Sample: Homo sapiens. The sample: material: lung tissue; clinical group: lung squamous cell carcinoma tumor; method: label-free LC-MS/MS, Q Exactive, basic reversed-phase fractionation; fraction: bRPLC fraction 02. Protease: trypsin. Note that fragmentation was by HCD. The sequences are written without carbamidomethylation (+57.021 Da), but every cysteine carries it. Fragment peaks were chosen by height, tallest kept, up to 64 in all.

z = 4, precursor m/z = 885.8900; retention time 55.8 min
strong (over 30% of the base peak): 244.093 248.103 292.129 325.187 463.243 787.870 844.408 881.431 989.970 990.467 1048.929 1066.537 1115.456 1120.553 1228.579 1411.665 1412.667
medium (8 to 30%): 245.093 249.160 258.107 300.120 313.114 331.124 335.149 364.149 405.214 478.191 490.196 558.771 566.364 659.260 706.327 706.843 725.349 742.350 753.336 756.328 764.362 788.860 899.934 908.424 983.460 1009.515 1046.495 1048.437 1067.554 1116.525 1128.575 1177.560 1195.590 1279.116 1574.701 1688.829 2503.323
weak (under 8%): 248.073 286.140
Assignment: NESCSENYTTDFIYQLYSEEGKGVFDCRK selected as M+1 [85%]
Mods: only the fixed ones
Molecular formula: C152H223N39O55S2
Theoretical neutral mass: 3538.5293 Da
Bonds covered: 15 of 28
Organism: Homo sapiens
Neutral mass: 3539.531 Da (M+1 peak)
Assigned peaks: b2 (244.093) | int. YQ (292.129) | b3-H2O (313.114) | b3 (331.124) | int. TDF (364.149) | int. IYQ (405.214) | y3 (463.243) | y12²⁺ (706.327) | y5 (725.349) | y13²⁺ (787.870) | y14²⁺ (844.408) | y7 (881.431) | y15-NH3²⁺ (899.934) | y15²⁺ (908.424) | y16²⁺ (989.970) | y16²⁺ 13C (990.467) | y8 (1009.515) | y17²⁺ (1046.495) | y9 (1066.537) | y19²⁺ (1177.560) | y10 (1195.590) | y12 (1411.665) | y12 13C (1412.667) | y13 (1574.701)